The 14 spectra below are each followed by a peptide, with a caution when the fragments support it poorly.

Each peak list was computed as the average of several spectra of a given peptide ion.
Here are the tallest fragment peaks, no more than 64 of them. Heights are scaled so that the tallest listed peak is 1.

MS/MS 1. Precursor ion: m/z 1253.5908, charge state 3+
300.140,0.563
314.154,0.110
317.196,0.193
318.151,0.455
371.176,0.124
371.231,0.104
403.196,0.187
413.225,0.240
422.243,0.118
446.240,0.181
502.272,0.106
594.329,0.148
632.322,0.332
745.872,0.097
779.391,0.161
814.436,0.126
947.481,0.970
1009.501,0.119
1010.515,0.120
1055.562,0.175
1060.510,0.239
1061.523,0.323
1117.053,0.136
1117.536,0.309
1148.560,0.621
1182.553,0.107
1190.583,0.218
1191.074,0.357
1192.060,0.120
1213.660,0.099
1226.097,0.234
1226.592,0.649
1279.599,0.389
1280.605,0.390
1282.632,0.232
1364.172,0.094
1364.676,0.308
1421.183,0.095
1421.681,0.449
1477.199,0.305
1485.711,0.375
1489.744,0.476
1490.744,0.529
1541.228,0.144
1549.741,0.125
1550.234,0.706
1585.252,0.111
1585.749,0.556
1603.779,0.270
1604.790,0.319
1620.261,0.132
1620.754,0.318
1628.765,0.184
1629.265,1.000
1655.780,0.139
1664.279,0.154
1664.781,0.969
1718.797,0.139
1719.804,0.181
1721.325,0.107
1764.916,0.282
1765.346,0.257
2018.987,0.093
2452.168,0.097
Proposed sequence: VMSIASAEQNYLAFNTGN(+0.98)KDNPLMSNPAFWEAAR
ID confidence: 40%
Alternative assignments: VMSIASAEQNYLAFNTGNKDN(+0.98)PLMSNPAFWEAAR [30%]; VMSIASAEQN(+0.98)YLAFNTGNKDNPLMSNPAFWEAAR [20%]; VMSIASAEQNYLAFN(+0.98)TGNKDNPLMSNPAFWEAAR [10%]
Peak annotations, taking the likeliest candidate: y3 = 317.196; y4 = 446.240; y5 = 632.322; y6 = 779.391; y8 = 947.481; y9 = 1061.523; y10 = 1148.560; y11 = 1279.599; y13 = 1489.744; y14 = 1603.779; y15 = 1718.797; y18 = 2018.987; y19²⁺ = 1060.510; y20²⁺ = 1117.536; y21²⁺ = 1191.074; y22 = 2452.168; y22²⁺ = 1226.592; y24²⁺ = 1364.676; y25²⁺ = 1421.681; y26²⁺ = 1485.711; y27²⁺ = 1550.234; y28²⁺ = 1585.749; y29²⁺ = 1629.265; y30²⁺ = 1664.781; y31²⁺ = 1721.325; b3 = 318.151; b5 = 502.272; y21-NH3²⁺ = 1182.553; y26-NH3²⁺ = 1477.199; y27-H2O²⁺ = 1541.228; y29-H2O²⁺ = 1620.261; y29-NH3²⁺ = 1620.754; y30-H2O²⁺ = 1655.780; b3-H2O = 300.140; b4-H2O = 413.225; y11 iso1 = 1280.605; y13 iso1 = 1490.744; y14 iso1 = 1604.790; y15 iso1 = 1719.804

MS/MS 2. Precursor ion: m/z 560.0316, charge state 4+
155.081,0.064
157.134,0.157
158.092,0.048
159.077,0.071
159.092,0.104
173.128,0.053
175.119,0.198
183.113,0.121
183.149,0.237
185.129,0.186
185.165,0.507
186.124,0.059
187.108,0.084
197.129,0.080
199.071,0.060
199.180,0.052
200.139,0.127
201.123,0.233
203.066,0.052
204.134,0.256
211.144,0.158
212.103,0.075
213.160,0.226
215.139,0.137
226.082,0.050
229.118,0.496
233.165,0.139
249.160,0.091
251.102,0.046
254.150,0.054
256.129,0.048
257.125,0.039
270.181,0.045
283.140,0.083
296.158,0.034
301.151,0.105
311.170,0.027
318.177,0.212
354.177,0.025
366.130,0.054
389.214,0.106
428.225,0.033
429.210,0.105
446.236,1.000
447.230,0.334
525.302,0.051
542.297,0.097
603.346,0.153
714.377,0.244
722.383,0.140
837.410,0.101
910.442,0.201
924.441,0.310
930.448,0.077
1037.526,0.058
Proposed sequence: VIGTATSENGAQAISDYLGANGK
ID confidence: 99%
Modifications: none
Calculated monoisotopic mass: 2236.0972 Da
Protein match: 3-oxoacyl-[acyl-carrier-protein] reductase FabG (fabG, P0AEK2)
Protein positions: 32-54
Peak annotations: y2 = 204.134; y3 = 318.177; y4 = 389.214; y5 = 446.236; y7 = 722.383; y8 = 837.410; y9 = 924.441; y10 = 1037.526; b2 = 213.160; b3 = 270.181; b10 = 930.448; y2-H2O = 186.124; y2-NH3 = 187.108; y3-NH3 = 301.151; y5-NH3 = 429.210; y6-NH3 = 542.297; b6-H2O = 525.302; a2 = 185.165; internal-AI-CO = 157.134; internal-GT = 159.077; internal-IS-CO = 173.128; internal-IS-H2O = 183.113; internal-AI = 185.129; internal-IS = 201.123; internal-SD = 203.066; internal-GAQ = 257.125; internal-SDY = 366.130

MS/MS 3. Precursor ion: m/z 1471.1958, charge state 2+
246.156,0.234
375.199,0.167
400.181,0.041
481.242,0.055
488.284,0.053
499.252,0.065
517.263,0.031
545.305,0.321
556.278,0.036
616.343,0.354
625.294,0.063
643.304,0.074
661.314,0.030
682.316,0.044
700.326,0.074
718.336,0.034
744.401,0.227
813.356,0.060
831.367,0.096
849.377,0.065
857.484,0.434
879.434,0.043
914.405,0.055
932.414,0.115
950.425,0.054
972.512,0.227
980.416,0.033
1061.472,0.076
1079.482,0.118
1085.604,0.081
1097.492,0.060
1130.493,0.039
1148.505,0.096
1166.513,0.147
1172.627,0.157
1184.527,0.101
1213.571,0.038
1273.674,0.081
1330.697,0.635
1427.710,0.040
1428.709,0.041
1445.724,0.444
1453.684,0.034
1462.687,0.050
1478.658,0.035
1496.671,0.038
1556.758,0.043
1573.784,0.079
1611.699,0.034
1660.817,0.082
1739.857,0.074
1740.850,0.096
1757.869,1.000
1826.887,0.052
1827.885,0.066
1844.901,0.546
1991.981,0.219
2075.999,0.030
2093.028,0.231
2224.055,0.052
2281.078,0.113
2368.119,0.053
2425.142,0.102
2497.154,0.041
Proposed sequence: VGTSTAGSGMTFSPSQN(+0.98)GTSLDLQAGLEAR
ID confidence: 99%
Modifications: deamidation on N17
Calculated monoisotopic mass: 2940.3771 Da
Protein match: Antigen 43 (flu, P39180)
Protein positions: 975-1004
Peak annotations: y2 = 246.156; y3 = 375.199; y4 = 488.284; y5 = 545.305; y6 = 616.343; y7 = 744.401; y8 = 857.484; y9 = 972.512; y10 = 1085.604; y11 = 1172.627; y12 = 1273.674; y13 = 1330.697; y14 = 1445.724; y15 = 1573.784; y16 = 1660.817; y17 = 1757.869; y17²⁺ = 879.434; y18 = 1844.901; y19 = 1991.981; y20 = 2093.028; y21 = 2224.055; y22 = 2281.078; y23 = 2368.119; y24 = 2425.142; b6 = 517.263; b8 = 661.314; b9 = 718.336; b10 = 849.377; b11 = 950.425; b12 = 1097.492; b13 = 1184.527; b16 = 1496.671; b17 = 1611.699; y14-H2O = 1427.710; y14-NH3 = 1428.709; y15-NH3 = 1556.758; y17-H2O = 1739.857; y17-NH3 = 1740.850; y18-H2O = 1826.887; y18-NH3 = 1827.885; y20-NH3 = 2075.999; b6-H2O = 499.252; b7-H2O = 556.278; b8-H2O = 643.304; b9-H2O = 700.326; b10-H2O = 831.367; b11-H2O = 932.414; b12-H2O = 1079.482; b13-H2O = 1166.513; b16-H2O = 1478.658; precursor-NH3²⁺ = 1462.687; internal-SPSQ = 400.181

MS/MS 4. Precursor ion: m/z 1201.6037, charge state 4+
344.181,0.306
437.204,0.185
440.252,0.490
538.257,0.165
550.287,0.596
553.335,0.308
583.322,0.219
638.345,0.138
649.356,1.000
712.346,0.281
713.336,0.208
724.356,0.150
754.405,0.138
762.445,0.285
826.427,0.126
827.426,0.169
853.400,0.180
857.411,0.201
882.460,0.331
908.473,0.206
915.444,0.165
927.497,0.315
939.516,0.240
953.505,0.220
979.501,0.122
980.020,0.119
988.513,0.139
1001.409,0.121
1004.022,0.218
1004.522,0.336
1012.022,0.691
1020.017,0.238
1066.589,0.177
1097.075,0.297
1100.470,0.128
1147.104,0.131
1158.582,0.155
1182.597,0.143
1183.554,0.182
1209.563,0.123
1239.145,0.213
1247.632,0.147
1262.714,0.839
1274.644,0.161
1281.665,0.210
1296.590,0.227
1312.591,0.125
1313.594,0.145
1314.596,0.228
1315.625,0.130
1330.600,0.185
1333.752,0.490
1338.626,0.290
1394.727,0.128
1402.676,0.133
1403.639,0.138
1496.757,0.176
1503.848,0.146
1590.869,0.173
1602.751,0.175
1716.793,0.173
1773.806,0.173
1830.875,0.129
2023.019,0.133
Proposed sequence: VSFSYDGNM(+15.99)VTLPVEISEGLTAGQVGLPM(+15.99)GMSGIAPVLAGAHLEDLK
ID confidence: 45%
Alternative assignments: VSFSYDGNM(+15.99)VTLPVEISEGLTAGQVGLPMGM(+15.99)SGIAPVLAGAHLEDLK [30%]; VSFSYDGNMVTLPVEISEGLTAGQVGLPM(+15.99)GM(+15.99)SGIAPVLAGAHLEDLK [10%]
Peak annotations, taking the likeliest candidate: y6 = 754.405; y8 = 882.460; y9 = 953.505; y10 = 1066.589; y11²⁺ = 583.322; y12 = 1262.714; y13 = 1333.752; y15 = 1503.848; y16 = 1590.869; y20 = 2023.019; y20²⁺ = 1012.022; y22²⁺ = 1097.075; y25²⁺ = 1239.145; y25³⁺ = 826.427; y26²⁺ = 1274.644; y35³⁺ = 1158.582; b12 = 1330.600; y20-CH4SO²⁺ = 980.020; b12-H2O = 1312.591; b12-NH3 = 1313.594; b12-NH3 iso1 = 1314.596

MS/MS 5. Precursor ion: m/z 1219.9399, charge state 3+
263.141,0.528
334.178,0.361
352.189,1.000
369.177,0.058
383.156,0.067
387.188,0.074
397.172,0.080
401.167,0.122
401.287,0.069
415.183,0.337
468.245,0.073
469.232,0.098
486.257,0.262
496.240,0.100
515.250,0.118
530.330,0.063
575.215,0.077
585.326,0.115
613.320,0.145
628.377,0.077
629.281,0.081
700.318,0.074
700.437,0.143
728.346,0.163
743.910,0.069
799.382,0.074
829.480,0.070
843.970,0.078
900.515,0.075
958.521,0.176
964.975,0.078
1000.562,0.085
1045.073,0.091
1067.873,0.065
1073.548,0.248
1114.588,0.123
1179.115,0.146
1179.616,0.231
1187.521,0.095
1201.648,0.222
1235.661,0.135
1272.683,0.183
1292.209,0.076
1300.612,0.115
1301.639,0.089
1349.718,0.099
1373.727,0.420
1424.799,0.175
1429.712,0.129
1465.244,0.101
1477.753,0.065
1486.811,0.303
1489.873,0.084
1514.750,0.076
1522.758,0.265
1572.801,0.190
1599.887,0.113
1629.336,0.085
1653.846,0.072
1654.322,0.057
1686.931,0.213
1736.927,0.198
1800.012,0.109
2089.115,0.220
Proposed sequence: VN(+0.98)GELVDAC(+57.02)DLIEN(+0.98)DAQLSIITAKDEEGLEIIR
ID confidence: 98%
Modifications: deamidation on N2, carbamidomethylation on C9 and deamidation on N14
Calculated monoisotopic mass: 3656.7979 Da
Protein match: Threonine--tRNA ligase (thrS, P0A8M3)
Protein positions: 40-72
Peak annotations: y3 = 401.287; y4 = 530.330; y6 = 700.437; y7 = 829.480; y8 = 958.521; y9 = 1073.548; y10 = 1201.648; y11 = 1272.683; y12 = 1373.727; y13 = 1486.811; y13²⁺ = 743.910; y14 = 1599.887; y15 = 1686.931; y15²⁺ = 843.970; y16 = 1800.012; y16²⁺ = 900.515; y21²⁺ = 1179.616; y28²⁺ = 1572.801; y29²⁺ = 1629.336; b4 = 401.167; b6 = 613.320; b7 = 728.346; b8 = 799.382; b11 = 1187.521; b12 = 1300.612; y27-NH3²⁺ = 1514.750; b4-H2O = 383.156; b5-H2O = 496.240; a6 = 585.326; internal-N(+0.98)GEL = 415.183

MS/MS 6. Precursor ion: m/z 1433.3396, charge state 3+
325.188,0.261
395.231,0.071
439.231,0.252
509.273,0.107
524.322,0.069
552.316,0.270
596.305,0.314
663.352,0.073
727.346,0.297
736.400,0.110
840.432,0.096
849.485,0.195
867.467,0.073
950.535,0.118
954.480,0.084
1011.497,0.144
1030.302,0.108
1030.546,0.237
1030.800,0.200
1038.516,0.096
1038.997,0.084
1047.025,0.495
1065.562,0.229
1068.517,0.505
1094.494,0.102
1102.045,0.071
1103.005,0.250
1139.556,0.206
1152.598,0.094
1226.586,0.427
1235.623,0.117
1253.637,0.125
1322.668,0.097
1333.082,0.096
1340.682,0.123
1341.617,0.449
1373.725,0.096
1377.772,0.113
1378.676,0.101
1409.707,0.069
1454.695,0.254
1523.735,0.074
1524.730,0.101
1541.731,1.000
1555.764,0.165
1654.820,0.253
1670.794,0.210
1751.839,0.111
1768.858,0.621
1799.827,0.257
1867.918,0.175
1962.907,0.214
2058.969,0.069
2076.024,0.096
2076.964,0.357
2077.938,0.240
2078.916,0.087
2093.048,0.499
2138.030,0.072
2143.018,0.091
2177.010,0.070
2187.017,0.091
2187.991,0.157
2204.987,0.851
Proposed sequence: VILTGDHITDSTSSQDEYN(+0.98)QPQVNISLDSAGGNIMSNFTK
ID confidence: 99%
Modifications: deamidation on N19
Calculated monoisotopic mass: 4296.9969 Da
Protein match: Protein translocase subunit SecD (secD, P0AG90)
Protein positions: 319-358
Peak annotations: y3 = 395.231; y4 = 509.273; y5 = 596.305; y6 = 727.346; y7 = 840.432; y8 = 954.480; y9 = 1011.497; y10 = 1068.517; y11 = 1139.556; y12 = 1226.586; y13 = 1341.617; y14 = 1454.695; y15 = 1541.731; y16 = 1654.820; y17 = 1768.858; y18 = 1867.918; y20 = 2093.048; y20²⁺ = 1047.025; b7 = 736.400; b8 = 849.485; b9 = 950.535; b10 = 1065.562; b11 = 1152.598; b12 = 1253.637; b13 = 1340.682; b15 = 1555.764; b16 = 1670.794; b17 = 1799.827; b18 = 1962.907; b19 = 2077.938; y15-H2O = 1523.735; y17-NH3 = 1751.839; y20-NH3 = 2076.024; y20-NH3²⁺ = 1038.516; y21-H2O²⁺ = 1102.045; b12-H2O = 1235.623; b13-H2O = 1322.668; b14-H2O = 1409.707; b20-H2O = 2187.991; b20-H2O²⁺ = 1094.494; internal-PQV = 325.188; internal-PQVN = 439.231; internal-PQVNI = 552.316; y15-H2O iso1 = 1524.730; b19 iso1 = 2078.916

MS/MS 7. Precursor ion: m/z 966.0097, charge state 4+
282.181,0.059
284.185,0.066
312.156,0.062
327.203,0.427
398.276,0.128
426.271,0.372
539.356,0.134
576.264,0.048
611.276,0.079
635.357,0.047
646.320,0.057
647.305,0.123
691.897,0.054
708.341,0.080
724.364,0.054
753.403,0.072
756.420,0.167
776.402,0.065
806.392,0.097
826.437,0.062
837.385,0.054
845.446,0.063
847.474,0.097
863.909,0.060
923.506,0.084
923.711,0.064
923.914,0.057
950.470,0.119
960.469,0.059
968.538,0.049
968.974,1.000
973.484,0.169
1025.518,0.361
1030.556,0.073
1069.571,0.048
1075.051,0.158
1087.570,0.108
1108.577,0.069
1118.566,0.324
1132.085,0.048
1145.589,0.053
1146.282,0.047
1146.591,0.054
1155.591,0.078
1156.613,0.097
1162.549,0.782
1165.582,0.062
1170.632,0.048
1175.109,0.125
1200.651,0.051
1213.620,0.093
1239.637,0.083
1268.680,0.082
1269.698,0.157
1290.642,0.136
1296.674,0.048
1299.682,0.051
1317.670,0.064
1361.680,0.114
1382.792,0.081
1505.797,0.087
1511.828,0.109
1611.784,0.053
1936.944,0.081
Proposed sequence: VIN(+0.98)VIN(+0.98)GKTDTLLEISVLPLDSYAKPDIEANYQGR
ID confidence: 90%
Modifications: deamidation on N3 and deamidation on N6
Calculated monoisotopic mass: 3860.0095 Da
Protein match: Outer membrane protein Slp (slp, P37194)
Protein positions: 59-93
Peak annotations: y6 = 708.341; y7 = 837.385; y8 = 950.470; y10 = 1162.549; y11 = 1290.642; y12 = 1361.680; y14 = 1611.784; y14²⁺ = 806.392; y15²⁺ = 863.909; y17 = 1936.944; y17²⁺ = 968.974; y17³⁺ = 646.320; y18²⁺ = 1025.518; y19²⁺ = 1075.051; y20²⁺ = 1118.566; y21²⁺ = 1175.109; y22²⁺ = 1239.637; y31³⁺ = 1145.589; y17-NH3²⁺ = 960.469; internal-PLDSY = 576.264; internal-PLDSYA = 647.305

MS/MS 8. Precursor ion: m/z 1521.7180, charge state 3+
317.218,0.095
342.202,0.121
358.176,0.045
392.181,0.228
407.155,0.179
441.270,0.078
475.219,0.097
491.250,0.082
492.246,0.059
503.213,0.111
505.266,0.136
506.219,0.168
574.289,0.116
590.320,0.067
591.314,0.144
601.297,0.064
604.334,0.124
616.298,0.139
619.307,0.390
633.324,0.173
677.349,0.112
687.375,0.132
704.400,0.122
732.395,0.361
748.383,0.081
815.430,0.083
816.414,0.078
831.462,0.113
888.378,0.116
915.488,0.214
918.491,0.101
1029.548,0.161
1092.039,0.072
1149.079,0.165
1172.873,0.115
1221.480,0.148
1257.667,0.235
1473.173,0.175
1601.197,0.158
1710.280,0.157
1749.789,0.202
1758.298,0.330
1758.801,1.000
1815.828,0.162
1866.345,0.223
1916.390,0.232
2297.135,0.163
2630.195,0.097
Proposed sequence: VQYDLIVTN(+0.98)PPYVDAEDMSDLPN(+0.98)EYRHEPELGLASGTDGLK
ID confidence: 90%
Modifications: deamidation on N9 and deamidation on N23
Calculated monoisotopic mass: 4562.1323 Da
Protein match: Ribosomal protein uL3 glutamine methyltransferase (prmB, P39199)
Protein positions: 199-239
Peak annotations: y3 = 317.218; y6 = 590.320; y7 = 677.349; y8 = 748.383; y10 = 918.491; y13 = 1257.667; y21 = 2297.135; y21²⁺ = 1149.079; y24 = 2630.195; y27²⁺ = 1473.173; y31²⁺ = 1710.280; y32²⁺ = 1758.801; y35²⁺ = 1916.390; b4 = 506.219; b5 = 619.307; b6 = 732.395; b7 = 831.462; y32-H2O²⁺ = 1749.789; b5-H2O = 601.297; b8-NH3 = 915.488; b30-NH3²⁺ = 1758.298; a5 = 591.314; a6 = 704.400; internal-DLI = 342.202; internal-PPY = 358.176; internal-YDL = 392.181; internal-QYD = 407.155; internal-DLIV = 441.270; internal-PYVD = 475.219; internal-YDLI = 505.266

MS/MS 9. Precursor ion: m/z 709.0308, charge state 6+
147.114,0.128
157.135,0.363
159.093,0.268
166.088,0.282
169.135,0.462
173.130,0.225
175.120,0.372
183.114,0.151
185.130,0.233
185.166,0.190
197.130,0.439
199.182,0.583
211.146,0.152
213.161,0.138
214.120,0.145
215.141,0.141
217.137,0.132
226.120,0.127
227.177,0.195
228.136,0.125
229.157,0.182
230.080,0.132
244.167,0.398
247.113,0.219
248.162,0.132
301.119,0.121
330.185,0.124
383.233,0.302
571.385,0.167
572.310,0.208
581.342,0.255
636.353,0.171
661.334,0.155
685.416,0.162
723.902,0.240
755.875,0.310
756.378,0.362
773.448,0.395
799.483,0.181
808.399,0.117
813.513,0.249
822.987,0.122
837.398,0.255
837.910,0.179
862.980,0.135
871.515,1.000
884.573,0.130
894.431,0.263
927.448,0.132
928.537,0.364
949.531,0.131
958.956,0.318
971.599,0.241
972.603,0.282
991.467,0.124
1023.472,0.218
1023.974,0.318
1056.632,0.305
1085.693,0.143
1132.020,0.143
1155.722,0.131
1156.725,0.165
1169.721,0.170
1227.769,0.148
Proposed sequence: VM(+15.99)VTSHLGRPTEGEYN(+0.98)EEFSLLPVVN(+0.98)YLKDKLSNPVR
ID confidence: 85%
Modifications: oxidation on M2, deamidation on N16 and deamidation on N26
Calculated monoisotopic mass: 4248.1413 Da
Protein match: Phosphoglycerate kinase (pgk, P0A799)
Protein positions: 54-90
Peak annotations: y1 = 175.120; y5 = 572.310; y6 = 685.416; y7 = 813.513; y8 = 928.537; y9 = 1056.632; y10 = 1169.721; b2 = 247.113; b14²⁺ = 755.875; b15²⁺ = 837.398; b18²⁺ = 1023.974; y15-H2O²⁺ = 862.980; b2-CH4SO = 183.114; b4-CH4SO = 383.233; b20-H2O²⁺ = 1132.020; b14²⁺ iso1 = 756.378; b15²⁺ iso1 = 837.910

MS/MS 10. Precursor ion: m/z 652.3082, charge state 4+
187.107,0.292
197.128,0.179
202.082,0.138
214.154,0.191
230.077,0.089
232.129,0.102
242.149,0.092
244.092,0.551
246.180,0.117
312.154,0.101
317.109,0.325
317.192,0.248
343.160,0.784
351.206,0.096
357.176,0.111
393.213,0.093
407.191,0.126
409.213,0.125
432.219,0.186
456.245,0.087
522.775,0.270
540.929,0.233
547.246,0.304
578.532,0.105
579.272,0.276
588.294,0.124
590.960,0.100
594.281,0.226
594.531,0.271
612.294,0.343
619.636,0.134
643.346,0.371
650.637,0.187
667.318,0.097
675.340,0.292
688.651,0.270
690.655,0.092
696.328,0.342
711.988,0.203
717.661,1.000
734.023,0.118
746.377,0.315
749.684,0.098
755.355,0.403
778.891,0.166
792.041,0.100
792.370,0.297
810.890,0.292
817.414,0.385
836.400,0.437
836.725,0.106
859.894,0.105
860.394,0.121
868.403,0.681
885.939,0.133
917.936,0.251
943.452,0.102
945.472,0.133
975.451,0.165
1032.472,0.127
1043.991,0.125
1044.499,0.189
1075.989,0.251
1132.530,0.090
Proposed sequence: VDQLSNDVN(+0.98)AM(+15.99)RSDVQAAKDDAAR
ID confidence: 99%
Modifications: deamidation on N9 and oxidation on M11
Calculated monoisotopic mass: 2605.2038 Da
Protein match: Major outer membrane lipoprotein Lpp (lpp, P69776)
Protein positions: 41-64
Peak annotations: y3 = 317.192; y4 = 432.219; y5 = 547.246; y6 = 675.340; y7 = 746.377; y8 = 817.414; y8²⁺ = 409.213; y9 = 945.472; y10²⁺ = 522.775; y15²⁺ = 810.890; y15³⁺ = 540.929; y16²⁺ = 868.403; y16³⁺ = 579.272; y17²⁺ = 917.936; y17³⁺ = 612.294; y18²⁺ = 975.451; y18³⁺ = 650.637; y19²⁺ = 1032.472; y19³⁺ = 688.651; y20²⁺ = 1075.989; y20³⁺ = 717.661; y21²⁺ = 1132.530; y21³⁺ = 755.355; b3 = 343.160; b4 = 456.245; y15-CH4SO²⁺ = 778.891; y16-CH4SO²⁺ = 836.400; y16-NH3²⁺ = 859.894; y17-CH4SO²⁺ = 885.939; y18-CH4SO²⁺ = 943.452; y20-CH4SO²⁺ = 1043.991; a2 = 187.107; internal-SN = 202.082; internal-QL-CO = 214.154; internal-ND = 230.077; internal-QL = 242.149; internal-DQ = 244.092; internal-SND = 317.109; internal-DQL = 357.176; y16-NH3²⁺ iso1 = 860.394; y20-CH4SO²⁺ iso1 = 1044.499

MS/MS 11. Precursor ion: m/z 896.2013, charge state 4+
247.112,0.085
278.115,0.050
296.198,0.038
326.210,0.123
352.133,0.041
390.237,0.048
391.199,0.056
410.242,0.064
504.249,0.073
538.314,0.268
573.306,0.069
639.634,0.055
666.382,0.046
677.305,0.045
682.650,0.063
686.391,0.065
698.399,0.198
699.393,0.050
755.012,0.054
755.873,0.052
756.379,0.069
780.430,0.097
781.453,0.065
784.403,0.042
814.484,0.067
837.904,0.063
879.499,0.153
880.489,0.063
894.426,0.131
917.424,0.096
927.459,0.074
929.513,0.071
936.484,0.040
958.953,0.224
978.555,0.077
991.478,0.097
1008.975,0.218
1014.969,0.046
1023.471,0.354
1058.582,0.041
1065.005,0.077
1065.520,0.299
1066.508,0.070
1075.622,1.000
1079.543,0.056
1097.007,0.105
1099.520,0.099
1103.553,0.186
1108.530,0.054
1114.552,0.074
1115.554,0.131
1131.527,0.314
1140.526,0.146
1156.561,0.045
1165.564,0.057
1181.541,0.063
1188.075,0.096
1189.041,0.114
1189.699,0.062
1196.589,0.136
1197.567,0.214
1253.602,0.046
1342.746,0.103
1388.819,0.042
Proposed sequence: VM(+15.99)VTSHLGRPTEGEYN(+0.98)EEFSLLPVVNYLKDK
ID confidence: 85%
Modifications: oxidation on M2 and deamidation on N16
Calculated monoisotopic mass: 3580.7760 Da
Protein match: Phosphoglycerate kinase (pgk, P0A799)
Protein positions: 54-84
Peak annotations: y3 = 390.237; y5 = 666.382; y6 = 780.430; y7 = 879.499; y8 = 978.555; y9 = 1075.622; y9²⁺ = 538.314; y12 = 1388.819; y28³⁺ = 1079.543; b2 = 247.112; b7 = 784.403; b14²⁺ = 755.873; b14³⁺ = 504.249; b21²⁺ = 1197.567; y9-NH3 = 1058.582; y12-NH3²⁺ = 686.391; b18-H2O²⁺ = 1014.969; b21-NH3²⁺ = 1189.041; internal-PVV = 296.198; internal-NYL = 391.199; internal-PVVN = 410.242; internal-PVVNY = 573.306; b14²⁺ iso1 = 756.379; y7 iso1 = 880.489

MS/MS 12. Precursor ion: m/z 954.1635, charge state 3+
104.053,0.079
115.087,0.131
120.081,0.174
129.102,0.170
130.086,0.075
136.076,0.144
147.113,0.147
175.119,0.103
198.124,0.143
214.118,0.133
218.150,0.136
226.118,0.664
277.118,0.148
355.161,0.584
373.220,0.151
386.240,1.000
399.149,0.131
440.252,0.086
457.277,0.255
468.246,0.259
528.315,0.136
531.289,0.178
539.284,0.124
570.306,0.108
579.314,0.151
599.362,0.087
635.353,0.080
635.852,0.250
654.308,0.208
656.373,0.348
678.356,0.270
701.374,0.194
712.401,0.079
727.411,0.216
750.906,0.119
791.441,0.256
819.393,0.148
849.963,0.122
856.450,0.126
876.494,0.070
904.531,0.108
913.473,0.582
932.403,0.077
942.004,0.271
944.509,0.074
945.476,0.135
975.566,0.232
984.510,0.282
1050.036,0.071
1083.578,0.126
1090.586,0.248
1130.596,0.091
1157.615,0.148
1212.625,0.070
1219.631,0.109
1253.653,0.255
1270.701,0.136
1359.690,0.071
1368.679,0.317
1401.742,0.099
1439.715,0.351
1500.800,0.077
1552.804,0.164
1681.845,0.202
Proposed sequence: VN(+0.98)VGDKVSTGSLIMVFEVAGEAGAAAPAAK
ID confidence: 90%
Modifications: deamidation on N2
Calculated monoisotopic mass: 2859.4688 Da
Protein match: Dihydrolipoyllysine-residue acetyltransferase component of pyruvate dehydrogenase complex (aceF, P06959)
Protein positions: 162-191
Peak annotations: y1 = 147.113; y2 = 218.150; y4 = 386.240; y5 = 457.277; y6 = 528.315; y8 = 656.373; y9 = 727.411; y10 = 856.450; y11 = 913.473; y12 = 984.510; y13 = 1083.578; y14 = 1212.625; y15 = 1359.690; y1-H2O = 129.102; y1-NH3 = 130.086; y5-NH3 = 440.252; internal-AAA = 214.118; Imm-M = 104.053; Imm-F = 120.081

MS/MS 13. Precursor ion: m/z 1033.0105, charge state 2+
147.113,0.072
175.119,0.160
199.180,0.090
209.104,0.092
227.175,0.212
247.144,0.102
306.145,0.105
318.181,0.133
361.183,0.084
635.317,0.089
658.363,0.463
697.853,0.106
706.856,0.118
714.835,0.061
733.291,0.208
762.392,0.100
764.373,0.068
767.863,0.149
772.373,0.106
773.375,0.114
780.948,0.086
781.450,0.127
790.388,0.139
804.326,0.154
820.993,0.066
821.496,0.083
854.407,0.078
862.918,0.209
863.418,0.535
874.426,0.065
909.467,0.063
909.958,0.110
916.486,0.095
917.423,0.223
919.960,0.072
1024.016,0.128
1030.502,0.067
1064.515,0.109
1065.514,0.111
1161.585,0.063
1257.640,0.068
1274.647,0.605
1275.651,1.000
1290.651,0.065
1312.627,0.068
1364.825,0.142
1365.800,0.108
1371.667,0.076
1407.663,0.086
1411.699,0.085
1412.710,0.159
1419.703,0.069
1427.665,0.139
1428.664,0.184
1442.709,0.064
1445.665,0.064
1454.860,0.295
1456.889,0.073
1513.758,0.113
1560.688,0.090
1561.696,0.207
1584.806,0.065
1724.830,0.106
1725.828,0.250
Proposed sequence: VFAYATHPIFSGN(+0.98)AAN(+0.98)NLR
ID confidence: 50%
Alternative assignments: VFAYATHPIFSGNAAN(+0.98)N(+0.98)LR [20%]; VFAYATHPIFSGN(+0.98)AANN(+0.98)LR [15%]
Protein match: Ribose-phosphate pyrophosphokinase (prs, P0A717)
Protein positions: 244-262
Peak annotations, taking the likeliest candidate: y1 = 175.119; y10 = 1065.514; y12 = 1275.651; y13 = 1412.710; y13²⁺ = 706.856; y14 = 1513.758; y15 = 1584.806; y16²⁺ = 874.426; y17²⁺ = 909.958; b2 = 247.144; b3 = 318.181; b7 = 790.388; y11-NH3 = 1161.585; y12-H2O = 1257.640; y13-H2O²⁺ = 697.853; b6-H2O = 635.317; b7-H2O = 772.373; a7 = 762.392; precursor-H2O²⁺ = 1024.016; internal-AYA = 306.145

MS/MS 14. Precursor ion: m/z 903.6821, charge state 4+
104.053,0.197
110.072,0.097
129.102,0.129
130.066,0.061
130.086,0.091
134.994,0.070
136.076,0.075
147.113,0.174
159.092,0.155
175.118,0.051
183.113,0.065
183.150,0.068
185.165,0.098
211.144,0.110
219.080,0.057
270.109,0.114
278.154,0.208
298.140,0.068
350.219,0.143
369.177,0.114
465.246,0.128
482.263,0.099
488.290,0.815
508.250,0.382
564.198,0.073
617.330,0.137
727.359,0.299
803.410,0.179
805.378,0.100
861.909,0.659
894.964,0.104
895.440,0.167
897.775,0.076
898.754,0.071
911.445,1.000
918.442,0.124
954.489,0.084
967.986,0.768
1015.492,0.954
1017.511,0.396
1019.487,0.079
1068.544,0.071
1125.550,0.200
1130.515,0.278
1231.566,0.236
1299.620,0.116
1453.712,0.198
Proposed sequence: VIHDISEM(+15.99)NRIEPGDVLVTDMTDPDWEPIMK
ID confidence: 99%
Modifications: oxidation on M8
Calculated monoisotopic mass: 3610.6994 Da
Protein match: Phosphoenolpyruvate synthase (ppsA, P23538)
Protein positions: 376-406
Peak annotations: y1 = 147.113; y2 = 278.154; y4 = 488.290; y5 = 617.330; y6 = 803.410; y7 = 918.442; y8 = 1015.492; y8²⁺ = 508.250; y9 = 1130.515; y10 = 1231.566; b3 = 350.219; b4 = 465.246; b12 = 1453.712; b12²⁺ = 727.359; b15²⁺ = 861.909; b16²⁺ = 911.445; b17²⁺ = 967.986; b18²⁺ = 1017.511; b20²⁺ = 1125.550; y1-H2O = 129.102; y1-NH3 = 130.086; a2 = 185.165; internal-PI-CO = 183.150; internal-PI = 211.144; internal-PGD = 270.109; internal-PGDV = 369.177; internal-PGDVL = 482.263; Imm-M = 104.053; Imm-H = 110.072; Imm-W = 159.092

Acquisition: Taxonomy: Escherichia coli. Fragmentation by HCD.